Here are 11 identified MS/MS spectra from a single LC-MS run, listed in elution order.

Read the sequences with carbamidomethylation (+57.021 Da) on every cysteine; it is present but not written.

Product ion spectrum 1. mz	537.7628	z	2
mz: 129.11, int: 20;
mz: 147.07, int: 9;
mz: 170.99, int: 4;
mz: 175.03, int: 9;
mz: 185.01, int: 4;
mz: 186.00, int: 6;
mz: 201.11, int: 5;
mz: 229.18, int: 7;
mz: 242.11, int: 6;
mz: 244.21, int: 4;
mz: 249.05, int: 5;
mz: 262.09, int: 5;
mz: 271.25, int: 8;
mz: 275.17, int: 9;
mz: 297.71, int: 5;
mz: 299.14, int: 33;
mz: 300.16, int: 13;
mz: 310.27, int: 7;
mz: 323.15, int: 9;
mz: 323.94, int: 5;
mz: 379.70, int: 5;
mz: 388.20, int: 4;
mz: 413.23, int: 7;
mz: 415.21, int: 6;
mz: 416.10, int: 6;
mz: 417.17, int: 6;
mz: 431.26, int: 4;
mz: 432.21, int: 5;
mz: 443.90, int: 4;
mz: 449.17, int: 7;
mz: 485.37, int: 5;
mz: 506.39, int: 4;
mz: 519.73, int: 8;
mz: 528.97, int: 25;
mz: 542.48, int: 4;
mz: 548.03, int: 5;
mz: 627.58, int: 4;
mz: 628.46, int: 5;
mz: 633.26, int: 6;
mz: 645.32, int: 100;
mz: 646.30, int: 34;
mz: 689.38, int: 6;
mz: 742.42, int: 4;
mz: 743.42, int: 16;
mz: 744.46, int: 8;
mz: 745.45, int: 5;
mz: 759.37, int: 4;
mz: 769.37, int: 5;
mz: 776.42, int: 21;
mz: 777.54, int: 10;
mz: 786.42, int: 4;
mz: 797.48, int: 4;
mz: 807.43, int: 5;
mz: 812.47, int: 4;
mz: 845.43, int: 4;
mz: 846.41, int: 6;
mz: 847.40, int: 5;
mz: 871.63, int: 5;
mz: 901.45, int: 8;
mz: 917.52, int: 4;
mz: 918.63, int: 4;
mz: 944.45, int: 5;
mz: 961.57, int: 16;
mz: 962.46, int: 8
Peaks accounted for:
175.03  y1
449.17  y3
645.32  y5
323.15  y5^2
776.42  y6
961.57  y8
299.14  b3
431.26  y3-H2O
432.21  y3-NH3
759.37  y6-NH3
944.45  y8-NH3
413.23  b4-NH3
271.25  a3
528.97  precursor-H2O^2
646.30  y5 13C
777.54  y6 13C
962.46  y8 13C
Interpretation: LGQMPVNCR
Confidence: 99%
Chemical formula: C43H75N15O13S2; Bond coverage: 5 of 8; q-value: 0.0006

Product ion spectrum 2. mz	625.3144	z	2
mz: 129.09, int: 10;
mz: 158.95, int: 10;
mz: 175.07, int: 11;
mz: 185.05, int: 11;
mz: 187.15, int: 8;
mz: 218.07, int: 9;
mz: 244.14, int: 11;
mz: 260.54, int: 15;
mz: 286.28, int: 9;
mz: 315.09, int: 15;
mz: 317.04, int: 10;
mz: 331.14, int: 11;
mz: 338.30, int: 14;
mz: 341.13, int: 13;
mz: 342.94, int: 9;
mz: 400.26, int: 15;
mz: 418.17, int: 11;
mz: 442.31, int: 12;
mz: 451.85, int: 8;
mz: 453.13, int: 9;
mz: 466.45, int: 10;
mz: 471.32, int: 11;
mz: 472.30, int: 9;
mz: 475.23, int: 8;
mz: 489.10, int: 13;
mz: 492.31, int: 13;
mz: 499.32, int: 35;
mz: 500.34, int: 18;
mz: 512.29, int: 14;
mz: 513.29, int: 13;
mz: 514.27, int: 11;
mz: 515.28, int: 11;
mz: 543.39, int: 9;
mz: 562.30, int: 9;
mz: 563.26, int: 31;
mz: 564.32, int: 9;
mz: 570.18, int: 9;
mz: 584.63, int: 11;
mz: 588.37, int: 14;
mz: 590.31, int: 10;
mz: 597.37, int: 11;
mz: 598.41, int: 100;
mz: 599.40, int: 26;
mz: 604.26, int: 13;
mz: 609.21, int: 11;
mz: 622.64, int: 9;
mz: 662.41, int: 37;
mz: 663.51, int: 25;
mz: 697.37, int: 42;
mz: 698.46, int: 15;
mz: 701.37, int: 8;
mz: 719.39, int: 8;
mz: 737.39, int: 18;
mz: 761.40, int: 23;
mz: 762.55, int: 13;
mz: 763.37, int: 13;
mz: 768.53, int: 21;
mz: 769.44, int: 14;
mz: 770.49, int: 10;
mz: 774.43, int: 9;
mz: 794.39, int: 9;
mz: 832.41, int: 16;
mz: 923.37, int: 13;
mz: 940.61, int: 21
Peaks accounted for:
175.07  y1
492.31  y4
563.26  y5
662.41  y6
761.40  y7
832.41  y8
158.95  b2
418.17  b5
489.10  b6
475.23  y4-NH3
218.07  a3
564.32  y5 13C
762.55  y7 13C
Interpretation: TGSGDAVVAGIM[Oxidation]R
Confidence: 99%
Chemical formula: C50H88N16O19S; Bond coverage: 7 of 12; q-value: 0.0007

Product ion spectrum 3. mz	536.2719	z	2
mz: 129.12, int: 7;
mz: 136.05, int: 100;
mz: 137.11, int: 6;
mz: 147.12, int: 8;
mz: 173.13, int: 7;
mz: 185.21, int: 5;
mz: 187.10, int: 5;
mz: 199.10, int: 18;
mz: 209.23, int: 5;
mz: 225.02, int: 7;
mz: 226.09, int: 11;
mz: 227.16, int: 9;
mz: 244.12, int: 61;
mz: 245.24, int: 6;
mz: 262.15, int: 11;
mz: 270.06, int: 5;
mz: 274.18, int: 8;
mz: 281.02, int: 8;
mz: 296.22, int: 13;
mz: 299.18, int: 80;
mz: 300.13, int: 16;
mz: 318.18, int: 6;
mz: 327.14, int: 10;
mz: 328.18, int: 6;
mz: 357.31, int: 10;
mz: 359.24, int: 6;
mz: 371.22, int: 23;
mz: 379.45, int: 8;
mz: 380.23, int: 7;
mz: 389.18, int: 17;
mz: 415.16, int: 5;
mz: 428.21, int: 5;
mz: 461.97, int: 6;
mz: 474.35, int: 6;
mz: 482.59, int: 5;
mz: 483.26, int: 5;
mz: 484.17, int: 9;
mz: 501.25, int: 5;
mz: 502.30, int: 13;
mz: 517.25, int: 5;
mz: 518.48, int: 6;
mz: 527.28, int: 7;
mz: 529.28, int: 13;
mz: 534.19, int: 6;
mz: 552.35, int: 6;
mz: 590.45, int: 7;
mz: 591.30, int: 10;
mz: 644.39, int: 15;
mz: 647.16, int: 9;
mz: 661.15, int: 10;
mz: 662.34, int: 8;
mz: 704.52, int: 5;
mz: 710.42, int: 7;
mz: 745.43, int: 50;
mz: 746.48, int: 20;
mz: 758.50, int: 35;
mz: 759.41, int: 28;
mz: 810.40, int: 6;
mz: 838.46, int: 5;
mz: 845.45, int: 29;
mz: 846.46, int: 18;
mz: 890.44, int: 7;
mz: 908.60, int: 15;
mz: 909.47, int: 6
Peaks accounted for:
147.12  y1
244.12  y2
357.31  y3
529.28  y5
745.43  y7
908.60  y8
327.14  b2
129.12  y1-H2O
226.09  y2-H2O
890.44  y8-H2O
810.40  b7-H2O
299.18  a2
644.39  y6 or b5
746.48  y7 13C
909.47  y8 13C
Interpretation: YYTDTALPK
Confidence: 99%
Chemical formula: C50H74N10O16; Bond coverage: 6 of 8; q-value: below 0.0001

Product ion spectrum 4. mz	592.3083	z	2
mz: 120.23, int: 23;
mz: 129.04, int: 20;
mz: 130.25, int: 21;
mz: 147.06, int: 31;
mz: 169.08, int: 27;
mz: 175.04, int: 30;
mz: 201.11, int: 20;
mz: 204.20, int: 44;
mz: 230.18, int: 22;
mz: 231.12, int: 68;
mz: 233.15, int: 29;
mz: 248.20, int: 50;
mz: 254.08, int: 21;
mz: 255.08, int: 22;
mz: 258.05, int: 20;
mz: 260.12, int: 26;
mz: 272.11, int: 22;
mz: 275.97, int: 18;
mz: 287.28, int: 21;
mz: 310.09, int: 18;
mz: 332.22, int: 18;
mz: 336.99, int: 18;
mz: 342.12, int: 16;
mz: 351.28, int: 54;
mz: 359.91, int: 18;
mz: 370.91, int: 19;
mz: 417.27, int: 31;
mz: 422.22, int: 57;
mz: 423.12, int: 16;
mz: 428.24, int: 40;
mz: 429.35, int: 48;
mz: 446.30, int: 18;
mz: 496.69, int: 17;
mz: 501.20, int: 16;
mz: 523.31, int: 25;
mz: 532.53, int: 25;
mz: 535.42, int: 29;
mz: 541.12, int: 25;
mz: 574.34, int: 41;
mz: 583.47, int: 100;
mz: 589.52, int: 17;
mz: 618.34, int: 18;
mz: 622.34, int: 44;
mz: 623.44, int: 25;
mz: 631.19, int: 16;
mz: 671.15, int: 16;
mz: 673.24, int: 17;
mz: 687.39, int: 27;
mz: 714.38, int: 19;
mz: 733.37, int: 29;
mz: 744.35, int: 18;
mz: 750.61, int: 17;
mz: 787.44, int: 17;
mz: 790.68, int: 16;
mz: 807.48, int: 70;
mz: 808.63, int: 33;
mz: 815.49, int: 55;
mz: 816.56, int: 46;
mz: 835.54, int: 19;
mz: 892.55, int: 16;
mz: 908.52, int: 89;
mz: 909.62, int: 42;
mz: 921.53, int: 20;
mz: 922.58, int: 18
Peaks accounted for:
147.06  y1
204.20  y2
351.28  y3
422.22  y4
535.42  y5
622.34  y6
807.48  y8
908.52  y9
417.27  b4-NH3
744.35  b7-H2O
815.49  b8-H2O
248.20  a2
583.47  precursor-H2O^2
120.23  immonium F
423.12  y4 13C
808.63  y8 13C
909.62  y9 13C
Interpretation: QFTGQSLAFGK
Confidence: 99%
Chemical formula: C54H82N14O16; Bond coverage: 8 of 10; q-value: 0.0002

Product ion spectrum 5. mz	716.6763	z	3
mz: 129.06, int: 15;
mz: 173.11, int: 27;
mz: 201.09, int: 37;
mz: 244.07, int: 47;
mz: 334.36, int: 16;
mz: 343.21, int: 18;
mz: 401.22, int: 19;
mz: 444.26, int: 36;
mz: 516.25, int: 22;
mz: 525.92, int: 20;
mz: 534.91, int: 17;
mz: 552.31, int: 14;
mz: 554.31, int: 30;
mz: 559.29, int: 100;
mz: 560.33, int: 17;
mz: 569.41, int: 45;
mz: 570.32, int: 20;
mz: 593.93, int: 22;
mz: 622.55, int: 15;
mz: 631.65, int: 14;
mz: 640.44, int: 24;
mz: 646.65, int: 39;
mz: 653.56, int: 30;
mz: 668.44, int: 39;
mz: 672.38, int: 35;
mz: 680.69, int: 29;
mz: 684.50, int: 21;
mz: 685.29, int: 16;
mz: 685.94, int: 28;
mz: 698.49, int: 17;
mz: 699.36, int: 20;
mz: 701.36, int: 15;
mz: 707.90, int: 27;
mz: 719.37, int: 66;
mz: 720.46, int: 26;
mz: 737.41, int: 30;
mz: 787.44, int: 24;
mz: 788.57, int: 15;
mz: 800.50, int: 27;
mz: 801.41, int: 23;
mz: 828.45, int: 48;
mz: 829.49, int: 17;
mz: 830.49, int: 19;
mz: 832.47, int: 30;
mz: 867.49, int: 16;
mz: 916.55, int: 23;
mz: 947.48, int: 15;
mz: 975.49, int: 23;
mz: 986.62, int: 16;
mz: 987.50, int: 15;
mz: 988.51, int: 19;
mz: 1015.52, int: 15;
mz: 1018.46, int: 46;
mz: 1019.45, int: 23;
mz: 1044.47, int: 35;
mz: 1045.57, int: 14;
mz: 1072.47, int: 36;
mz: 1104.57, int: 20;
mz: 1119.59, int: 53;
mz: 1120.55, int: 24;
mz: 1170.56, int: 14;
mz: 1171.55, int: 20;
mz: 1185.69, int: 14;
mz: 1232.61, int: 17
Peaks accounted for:
559.29  y7
672.38  y8
787.44  y9
916.55  y10
1044.47  y12
569.41  b6
668.44  b7
828.45  b8
975.49  b9
1104.57  b10
1232.61  b12
444.26  y6-H2O
552.31  b6-NH3
640.44  a7
947.48  a9
129.06  a1 or y1-H2O
560.33  y7 13C
570.32  b6 13C
788.57  y9 13C
829.49  b8 13C
1045.57  y12 13C
Interpretation: RGGALNVCFEGAEDLPGGGGSK
Confidence: 90%
Chemical formula: C89H142N28O32S; Bond coverage: 9 of 21; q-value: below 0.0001

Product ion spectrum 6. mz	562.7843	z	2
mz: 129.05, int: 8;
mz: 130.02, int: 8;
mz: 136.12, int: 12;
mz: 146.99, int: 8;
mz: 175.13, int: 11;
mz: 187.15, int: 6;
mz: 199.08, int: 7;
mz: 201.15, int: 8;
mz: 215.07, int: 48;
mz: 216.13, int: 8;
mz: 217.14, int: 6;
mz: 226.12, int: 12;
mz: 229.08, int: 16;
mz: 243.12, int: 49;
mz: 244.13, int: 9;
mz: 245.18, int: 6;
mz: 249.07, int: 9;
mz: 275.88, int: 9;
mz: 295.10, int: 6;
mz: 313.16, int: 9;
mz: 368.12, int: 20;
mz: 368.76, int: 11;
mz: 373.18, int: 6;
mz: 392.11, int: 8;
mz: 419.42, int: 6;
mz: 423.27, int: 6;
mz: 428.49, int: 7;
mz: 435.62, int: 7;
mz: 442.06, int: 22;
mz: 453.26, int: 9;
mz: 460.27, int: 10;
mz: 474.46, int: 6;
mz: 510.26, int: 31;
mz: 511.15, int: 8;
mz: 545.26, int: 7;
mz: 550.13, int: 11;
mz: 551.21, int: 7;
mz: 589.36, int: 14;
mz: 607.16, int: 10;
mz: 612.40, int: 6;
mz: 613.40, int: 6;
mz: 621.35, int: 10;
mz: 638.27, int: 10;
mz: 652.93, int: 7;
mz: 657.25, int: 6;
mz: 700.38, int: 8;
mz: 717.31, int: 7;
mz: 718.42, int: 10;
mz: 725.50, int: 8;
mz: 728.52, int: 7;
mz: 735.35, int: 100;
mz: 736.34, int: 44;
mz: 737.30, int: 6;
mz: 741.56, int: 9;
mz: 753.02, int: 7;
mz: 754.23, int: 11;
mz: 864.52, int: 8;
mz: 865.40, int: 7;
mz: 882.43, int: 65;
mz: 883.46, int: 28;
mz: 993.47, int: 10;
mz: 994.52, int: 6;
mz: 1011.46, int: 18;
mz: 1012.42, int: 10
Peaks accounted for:
146.99  y1
423.27  y3
510.26  y4
638.27  y5
735.35  y6
368.12  y6^2
882.43  y7
1011.46  y8
243.12  b2
129.05  y1-H2O
621.35  y5-NH3
717.31  y6-H2O
718.42  y6-NH3
864.52  y7-H2O
993.47  y8-H2O
226.12  b2-NH3
373.18  b3-NH3
215.07  a2
511.15  y4 13C
736.34  y6 13C
883.46  y7 13C
1012.42  y8 13C
Interpretation: IEFPQSFEK
Confidence: 99%
Chemical formula: C53H77N11O16; Bond coverage: 7 of 8; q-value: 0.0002

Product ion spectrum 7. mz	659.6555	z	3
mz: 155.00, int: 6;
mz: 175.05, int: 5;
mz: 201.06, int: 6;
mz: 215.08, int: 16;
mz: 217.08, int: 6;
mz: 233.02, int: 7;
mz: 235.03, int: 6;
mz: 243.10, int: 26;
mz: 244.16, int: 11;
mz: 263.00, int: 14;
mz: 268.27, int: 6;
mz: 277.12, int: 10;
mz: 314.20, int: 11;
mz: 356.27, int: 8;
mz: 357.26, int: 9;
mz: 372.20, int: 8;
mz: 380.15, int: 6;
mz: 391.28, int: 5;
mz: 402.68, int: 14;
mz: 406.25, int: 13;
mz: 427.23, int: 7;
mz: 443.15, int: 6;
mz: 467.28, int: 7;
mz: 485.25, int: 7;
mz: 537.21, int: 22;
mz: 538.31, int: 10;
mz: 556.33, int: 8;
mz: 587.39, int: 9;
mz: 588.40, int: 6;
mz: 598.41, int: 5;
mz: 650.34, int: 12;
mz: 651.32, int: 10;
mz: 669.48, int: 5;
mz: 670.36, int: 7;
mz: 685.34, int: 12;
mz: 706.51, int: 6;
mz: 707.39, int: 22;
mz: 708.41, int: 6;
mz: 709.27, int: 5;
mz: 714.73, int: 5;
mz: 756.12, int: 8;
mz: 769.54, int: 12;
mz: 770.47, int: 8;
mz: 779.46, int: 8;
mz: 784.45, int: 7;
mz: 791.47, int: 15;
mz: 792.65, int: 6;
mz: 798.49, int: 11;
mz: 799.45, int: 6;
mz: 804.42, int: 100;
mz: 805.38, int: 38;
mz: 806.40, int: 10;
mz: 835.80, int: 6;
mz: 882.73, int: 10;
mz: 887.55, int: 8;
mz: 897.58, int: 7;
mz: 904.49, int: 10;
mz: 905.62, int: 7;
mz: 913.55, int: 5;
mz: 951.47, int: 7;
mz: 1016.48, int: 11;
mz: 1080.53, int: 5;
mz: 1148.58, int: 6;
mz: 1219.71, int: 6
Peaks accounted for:
175.05  y1
406.25  y3
537.21  y4
650.34  y5
707.39  y6
804.42  y7
402.68  y7^2
951.47  y8
1080.53  y9
243.10  b2
356.27  b3
485.25  b4
598.41  b5
669.48  b6
798.49  b7
897.58  b8
587.39  b10^2
215.08  a2
538.31  y4 13C
708.41  y6 13C
799.45  b7 13C
805.38  y7 13C
Interpretation: LELELAEVEM[Oxidation]PGLMACR
Confidence: 99%
Chemical formula: C83H141N21O28S3; Bond coverage: 14 of 16; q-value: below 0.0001

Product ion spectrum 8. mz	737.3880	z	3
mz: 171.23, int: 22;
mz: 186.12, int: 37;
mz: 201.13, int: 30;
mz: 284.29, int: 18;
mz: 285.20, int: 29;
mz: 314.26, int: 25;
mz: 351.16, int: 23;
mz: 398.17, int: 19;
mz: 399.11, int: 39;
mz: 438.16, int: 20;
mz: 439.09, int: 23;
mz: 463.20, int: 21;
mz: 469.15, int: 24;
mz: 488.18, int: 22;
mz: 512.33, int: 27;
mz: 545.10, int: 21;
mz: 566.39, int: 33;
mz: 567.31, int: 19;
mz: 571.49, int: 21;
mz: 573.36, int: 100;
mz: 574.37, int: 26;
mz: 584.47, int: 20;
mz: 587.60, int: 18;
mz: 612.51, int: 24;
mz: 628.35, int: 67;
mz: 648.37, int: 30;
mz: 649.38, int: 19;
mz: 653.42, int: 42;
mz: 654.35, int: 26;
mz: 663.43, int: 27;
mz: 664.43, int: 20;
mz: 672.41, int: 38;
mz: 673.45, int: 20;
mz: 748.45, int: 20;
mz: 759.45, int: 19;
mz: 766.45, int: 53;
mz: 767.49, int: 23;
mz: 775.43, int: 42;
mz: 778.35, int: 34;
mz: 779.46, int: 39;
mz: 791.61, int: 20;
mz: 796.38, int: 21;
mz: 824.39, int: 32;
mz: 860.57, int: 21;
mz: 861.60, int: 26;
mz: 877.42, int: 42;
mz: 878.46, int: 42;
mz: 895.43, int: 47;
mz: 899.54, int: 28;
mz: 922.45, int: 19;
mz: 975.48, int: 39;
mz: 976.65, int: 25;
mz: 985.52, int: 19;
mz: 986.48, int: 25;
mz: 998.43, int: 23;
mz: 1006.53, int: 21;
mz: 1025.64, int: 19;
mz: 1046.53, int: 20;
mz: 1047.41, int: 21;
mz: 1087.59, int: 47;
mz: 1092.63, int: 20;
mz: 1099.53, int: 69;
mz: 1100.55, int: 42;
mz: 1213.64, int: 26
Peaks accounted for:
351.16  y3
566.39  y5
653.42  y6
766.45  y7
895.43  y8
1099.53  y10
186.12  b2
285.20  b3
998.43  b12
748.45  y7-H2O
878.46  y8-NH3
779.46  b17^2 or b9-H2O
767.49  y7 13C
1100.55  y10 13C
Interpretation: GQVALITGGGSGIGFEISSQFGK
Confidence: 90%
Chemical formula: C98H156N26O32; Bond coverage: 9 of 22; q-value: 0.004

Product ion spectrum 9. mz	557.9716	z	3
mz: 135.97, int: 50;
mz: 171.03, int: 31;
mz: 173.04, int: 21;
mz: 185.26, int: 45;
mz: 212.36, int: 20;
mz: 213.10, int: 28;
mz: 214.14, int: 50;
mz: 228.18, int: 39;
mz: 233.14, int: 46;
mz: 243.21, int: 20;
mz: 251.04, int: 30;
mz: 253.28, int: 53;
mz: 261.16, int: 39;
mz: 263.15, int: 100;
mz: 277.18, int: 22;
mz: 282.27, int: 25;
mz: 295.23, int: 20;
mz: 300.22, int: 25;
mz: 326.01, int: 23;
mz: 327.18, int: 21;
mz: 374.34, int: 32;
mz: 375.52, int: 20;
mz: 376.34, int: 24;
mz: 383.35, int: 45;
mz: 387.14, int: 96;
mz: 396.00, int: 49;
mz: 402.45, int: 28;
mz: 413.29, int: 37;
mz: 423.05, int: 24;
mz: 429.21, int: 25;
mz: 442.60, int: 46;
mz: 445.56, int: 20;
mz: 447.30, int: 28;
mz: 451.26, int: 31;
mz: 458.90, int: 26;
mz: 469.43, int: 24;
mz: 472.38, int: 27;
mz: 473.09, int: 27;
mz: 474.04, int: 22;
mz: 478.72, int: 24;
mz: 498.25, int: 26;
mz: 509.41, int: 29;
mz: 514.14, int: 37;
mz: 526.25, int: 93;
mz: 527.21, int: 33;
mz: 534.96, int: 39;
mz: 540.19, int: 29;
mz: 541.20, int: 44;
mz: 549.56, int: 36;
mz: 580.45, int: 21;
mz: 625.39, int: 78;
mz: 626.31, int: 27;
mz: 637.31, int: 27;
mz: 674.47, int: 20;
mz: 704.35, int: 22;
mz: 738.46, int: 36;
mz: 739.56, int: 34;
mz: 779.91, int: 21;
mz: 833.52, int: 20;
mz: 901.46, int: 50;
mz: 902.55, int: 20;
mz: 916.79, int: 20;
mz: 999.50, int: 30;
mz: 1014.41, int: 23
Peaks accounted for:
526.25  y4
625.39  y5
738.46  y6
901.46  y7
451.26  y7^2
214.14  b2
674.47  b6
458.90  b8-H2O^2
135.97  immonium Y
527.21  y4 13C
626.31  y5 13C
902.55  y7 13C
Interpretation: VNLFSLPYLVYSEK
Confidence: 99%
Chemical formula: C81H122N16O22; Bond coverage: 6 of 13; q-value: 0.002

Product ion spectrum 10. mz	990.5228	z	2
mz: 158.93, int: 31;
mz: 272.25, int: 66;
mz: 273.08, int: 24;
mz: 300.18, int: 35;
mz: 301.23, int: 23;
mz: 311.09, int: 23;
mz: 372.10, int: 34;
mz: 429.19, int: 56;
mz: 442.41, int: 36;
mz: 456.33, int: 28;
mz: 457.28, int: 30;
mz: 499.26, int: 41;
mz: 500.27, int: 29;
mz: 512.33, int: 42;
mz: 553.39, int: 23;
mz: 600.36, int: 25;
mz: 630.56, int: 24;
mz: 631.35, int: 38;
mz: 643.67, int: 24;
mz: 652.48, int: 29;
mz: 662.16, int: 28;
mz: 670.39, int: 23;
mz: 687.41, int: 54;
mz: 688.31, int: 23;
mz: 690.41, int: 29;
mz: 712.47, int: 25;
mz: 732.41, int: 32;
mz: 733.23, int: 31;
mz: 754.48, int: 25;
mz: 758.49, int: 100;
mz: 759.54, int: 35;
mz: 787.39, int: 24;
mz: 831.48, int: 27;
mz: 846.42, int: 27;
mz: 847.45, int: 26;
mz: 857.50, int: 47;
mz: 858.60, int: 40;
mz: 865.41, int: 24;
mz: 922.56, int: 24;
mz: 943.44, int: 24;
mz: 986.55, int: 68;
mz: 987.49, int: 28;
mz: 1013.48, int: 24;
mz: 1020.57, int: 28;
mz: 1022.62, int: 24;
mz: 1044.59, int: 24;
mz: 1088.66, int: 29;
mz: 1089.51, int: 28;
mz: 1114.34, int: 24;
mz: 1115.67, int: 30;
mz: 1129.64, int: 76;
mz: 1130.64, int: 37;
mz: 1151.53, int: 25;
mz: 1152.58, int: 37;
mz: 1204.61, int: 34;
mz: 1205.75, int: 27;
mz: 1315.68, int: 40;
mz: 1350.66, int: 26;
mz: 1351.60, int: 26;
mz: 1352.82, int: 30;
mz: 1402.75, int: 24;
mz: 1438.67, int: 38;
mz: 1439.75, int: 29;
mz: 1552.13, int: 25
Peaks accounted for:
662.16  y6
1020.57  y10
1151.53  y11
1351.60  y13
1438.67  y14
300.18  b2
429.19  b3
272.25  a2
1439.75  y14 13C
Interpretation: WLELSSLMVTSAELVSSK
Confidence: 90%
Chemical formula: C88H146N20O29S; Bond coverage: 7 of 17; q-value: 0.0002

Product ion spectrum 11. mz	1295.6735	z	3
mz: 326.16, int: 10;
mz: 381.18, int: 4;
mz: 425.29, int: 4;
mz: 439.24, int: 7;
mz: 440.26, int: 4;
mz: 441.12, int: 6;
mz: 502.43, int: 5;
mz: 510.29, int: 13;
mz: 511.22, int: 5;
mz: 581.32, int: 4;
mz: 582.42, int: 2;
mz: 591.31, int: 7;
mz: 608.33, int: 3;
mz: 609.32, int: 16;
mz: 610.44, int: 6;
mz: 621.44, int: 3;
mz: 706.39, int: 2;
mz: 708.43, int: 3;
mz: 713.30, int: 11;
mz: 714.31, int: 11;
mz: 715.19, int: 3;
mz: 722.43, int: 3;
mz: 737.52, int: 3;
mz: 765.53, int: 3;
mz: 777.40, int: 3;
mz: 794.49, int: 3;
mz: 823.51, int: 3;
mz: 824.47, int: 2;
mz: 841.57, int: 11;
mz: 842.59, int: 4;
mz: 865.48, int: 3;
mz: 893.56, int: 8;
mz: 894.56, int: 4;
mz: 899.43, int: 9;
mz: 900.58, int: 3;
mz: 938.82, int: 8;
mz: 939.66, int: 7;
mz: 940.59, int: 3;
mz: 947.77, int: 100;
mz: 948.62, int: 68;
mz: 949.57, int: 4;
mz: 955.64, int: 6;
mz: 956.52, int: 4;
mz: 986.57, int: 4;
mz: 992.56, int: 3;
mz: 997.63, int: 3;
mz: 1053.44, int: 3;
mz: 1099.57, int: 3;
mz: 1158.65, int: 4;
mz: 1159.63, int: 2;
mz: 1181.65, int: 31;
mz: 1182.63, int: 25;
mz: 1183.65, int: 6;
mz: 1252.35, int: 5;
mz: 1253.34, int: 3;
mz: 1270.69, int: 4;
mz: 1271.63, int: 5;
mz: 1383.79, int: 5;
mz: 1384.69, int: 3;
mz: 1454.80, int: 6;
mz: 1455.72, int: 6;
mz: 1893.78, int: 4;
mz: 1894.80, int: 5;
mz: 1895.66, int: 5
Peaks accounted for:
502.43  y4
841.57  y7
955.64  y8
1181.65  y10
1454.80  y13
899.43  y16^2
608.33  b6
794.49  b8
893.56  b9
992.56  b10
1270.69  b12
1383.79  b13
823.51  y7-H2O
706.39  b7-NH3
777.40  b8-NH3
842.59  y7 13C
894.56  b9 13C
956.52  y8 13C
1182.63  y10 13C
1384.69  b13 13C
1455.72  y13 13C
Interpretation: GVQPLLDAVVDYLPSPVEVPPMNGTDPENPEITIIR
Confidence: 90%
Chemical formula: C174H278N42O56S; Bond coverage: 12 of 35; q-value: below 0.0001

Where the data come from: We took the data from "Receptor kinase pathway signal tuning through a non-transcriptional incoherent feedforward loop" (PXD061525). Source organism: Arabidopsis thaliana. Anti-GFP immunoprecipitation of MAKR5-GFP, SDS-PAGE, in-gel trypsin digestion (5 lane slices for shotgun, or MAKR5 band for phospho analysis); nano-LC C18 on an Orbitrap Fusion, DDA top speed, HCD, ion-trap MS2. Experimental condition: treatment: CLE45 peptide; material: roots; dose: 20 nM; time: 3 h treatment; extract: anti-GFP immunoprecipitate, gel lane 15-250 kDa. Proteolytic enzyme: trypsin. The mass spectrometer was Orbitrap Fusion. The fragment scans are low resolution (about ±0.5 m/z).